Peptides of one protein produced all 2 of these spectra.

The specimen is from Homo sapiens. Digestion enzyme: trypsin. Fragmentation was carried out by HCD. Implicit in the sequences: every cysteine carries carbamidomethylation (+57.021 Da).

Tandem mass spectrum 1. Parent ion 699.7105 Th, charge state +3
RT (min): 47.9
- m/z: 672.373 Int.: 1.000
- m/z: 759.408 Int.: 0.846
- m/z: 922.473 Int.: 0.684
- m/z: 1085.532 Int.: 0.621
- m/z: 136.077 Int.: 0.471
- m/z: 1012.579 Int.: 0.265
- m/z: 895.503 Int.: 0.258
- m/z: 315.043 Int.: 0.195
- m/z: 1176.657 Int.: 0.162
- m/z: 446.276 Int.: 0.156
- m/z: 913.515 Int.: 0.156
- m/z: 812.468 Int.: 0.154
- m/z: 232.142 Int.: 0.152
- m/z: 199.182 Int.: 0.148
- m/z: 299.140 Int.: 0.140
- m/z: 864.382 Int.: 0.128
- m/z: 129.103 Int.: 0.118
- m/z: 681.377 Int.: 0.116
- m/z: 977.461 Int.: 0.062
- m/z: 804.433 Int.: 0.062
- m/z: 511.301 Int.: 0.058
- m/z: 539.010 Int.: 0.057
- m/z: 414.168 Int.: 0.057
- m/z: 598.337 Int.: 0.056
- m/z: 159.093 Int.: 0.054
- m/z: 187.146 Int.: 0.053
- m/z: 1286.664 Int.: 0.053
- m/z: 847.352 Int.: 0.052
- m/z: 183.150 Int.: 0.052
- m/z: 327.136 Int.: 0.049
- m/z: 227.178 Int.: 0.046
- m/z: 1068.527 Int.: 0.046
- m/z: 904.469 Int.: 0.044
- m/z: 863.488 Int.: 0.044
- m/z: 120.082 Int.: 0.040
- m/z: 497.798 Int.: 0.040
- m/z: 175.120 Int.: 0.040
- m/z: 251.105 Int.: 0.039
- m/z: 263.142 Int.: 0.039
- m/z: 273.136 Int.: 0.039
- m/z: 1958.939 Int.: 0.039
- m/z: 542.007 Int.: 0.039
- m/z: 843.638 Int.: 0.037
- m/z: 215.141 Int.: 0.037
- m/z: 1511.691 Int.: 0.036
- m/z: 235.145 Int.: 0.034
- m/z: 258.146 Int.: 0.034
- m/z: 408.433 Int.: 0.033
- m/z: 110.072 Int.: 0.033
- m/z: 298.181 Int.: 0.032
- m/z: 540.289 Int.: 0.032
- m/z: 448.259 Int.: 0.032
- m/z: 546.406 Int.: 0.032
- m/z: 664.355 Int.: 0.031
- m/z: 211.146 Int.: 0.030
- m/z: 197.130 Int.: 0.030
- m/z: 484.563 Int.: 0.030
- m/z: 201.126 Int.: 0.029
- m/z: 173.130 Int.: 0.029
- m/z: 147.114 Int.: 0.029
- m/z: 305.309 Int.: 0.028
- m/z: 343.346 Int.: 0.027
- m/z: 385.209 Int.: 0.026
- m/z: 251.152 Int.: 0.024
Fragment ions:
136.077 → imm(Y)
173.130 → internal LS-CO
175.120 → y1
183.150 → internal PL-CO
187.146 → internal TL-CO
197.130 → internal TL-H2O
201.126 → internal LS
211.146 → internal PL
215.141 → internal TL
232.142 → y2
235.145 → internal VY-CO
251.105 → internal YS
263.142 → internal VY
298.181 → internal SPL
299.140 → internal YY-CO
327.136 → internal YY
385.209 → internal SPLS
414.168 → internal YYS
446.276 → y4
448.259 → b9-H2O(2+)
497.798 → b10-H2O(2+)
511.301 → b5
598.337 → b6
672.373 → y6
681.377 → b7-H2O
759.408 → y7
812.468 → b8
895.503 → b9-H2O
904.469 → y8-H2O
913.515 → b9
922.473 → y8
1012.579 → b10
1085.532 → y9
Assignment: GRSPLSTLTVYYSPETIGR
Conf.: 99%
Other possibilities: n/a

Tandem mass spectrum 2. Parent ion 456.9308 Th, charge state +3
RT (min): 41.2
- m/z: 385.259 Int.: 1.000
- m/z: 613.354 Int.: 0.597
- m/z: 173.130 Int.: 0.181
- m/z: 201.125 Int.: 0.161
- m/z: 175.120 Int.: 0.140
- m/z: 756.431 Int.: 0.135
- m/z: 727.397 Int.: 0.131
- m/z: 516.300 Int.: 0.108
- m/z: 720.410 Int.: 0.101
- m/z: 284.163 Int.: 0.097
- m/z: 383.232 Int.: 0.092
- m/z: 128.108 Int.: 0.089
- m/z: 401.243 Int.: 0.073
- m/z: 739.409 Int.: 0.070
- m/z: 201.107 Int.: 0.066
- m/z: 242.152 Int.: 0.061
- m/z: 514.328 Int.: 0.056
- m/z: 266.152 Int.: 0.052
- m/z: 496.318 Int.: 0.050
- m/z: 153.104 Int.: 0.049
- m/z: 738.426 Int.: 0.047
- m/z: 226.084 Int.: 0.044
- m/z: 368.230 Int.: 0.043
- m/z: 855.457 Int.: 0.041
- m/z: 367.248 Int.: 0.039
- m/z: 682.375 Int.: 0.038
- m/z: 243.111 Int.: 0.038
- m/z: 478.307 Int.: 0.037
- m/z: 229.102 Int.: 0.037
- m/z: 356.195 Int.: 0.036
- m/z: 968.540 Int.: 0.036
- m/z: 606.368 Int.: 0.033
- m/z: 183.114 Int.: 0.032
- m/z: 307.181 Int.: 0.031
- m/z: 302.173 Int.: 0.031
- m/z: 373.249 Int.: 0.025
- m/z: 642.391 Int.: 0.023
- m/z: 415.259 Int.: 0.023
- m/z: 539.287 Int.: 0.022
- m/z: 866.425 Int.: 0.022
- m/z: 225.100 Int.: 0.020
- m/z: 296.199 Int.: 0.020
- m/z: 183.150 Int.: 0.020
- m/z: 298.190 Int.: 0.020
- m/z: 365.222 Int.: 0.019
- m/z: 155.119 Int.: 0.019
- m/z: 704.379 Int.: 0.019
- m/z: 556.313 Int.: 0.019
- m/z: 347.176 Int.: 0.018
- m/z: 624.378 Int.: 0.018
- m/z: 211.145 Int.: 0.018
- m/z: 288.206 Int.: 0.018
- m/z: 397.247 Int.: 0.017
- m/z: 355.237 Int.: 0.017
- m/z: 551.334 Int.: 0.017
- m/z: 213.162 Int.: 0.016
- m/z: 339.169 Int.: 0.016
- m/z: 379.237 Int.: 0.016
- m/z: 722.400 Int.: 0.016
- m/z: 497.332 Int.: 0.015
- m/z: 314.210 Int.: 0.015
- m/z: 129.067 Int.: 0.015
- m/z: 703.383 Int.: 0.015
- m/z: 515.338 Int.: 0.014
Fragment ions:
173.130 → a2
175.120 → y1
183.114 → b2-H2O
183.150 → internal PI-CO
201.107 → internal PM-CO
201.125 → b2
211.145 → internal PI
213.162 → internal VI
229.102 → internal PM
242.152 → internal IQ
243.111 → internal QN
284.163 → b3-H2O
288.206 → y2
296.199 → internal TVI-H2O
302.173 → b3
307.181 → y5(2+)
314.210 → internal TVI
356.195 → internal IQN
367.248 → y3-H2O
368.230 → y3-NH3
373.249 → a4
383.232 → b4-H2O
385.259 → y3
401.243 → b4
415.259 → internal TTVI
496.318 → b5-H2O
514.328 → b5
516.300 → y4
613.354 → y5
624.378 → b6-H2O
642.391 → b6
727.397 → y6
738.426 → b7-H2O
739.409 → b7-NH3
756.431 → b7
855.457 → y7
968.540 → y8
Assignment: VTTVIQNPMPIR
Conf.: 99%
Other possibilities: n/a

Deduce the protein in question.
B-cell receptor CD22 (CD22, P20273).

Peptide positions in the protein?
VTTVIQNPMPIR (422-433), GRSPLSTLTVYYSPETIGR (668-686).

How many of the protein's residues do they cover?
They cover 31 of 847 residues (4%).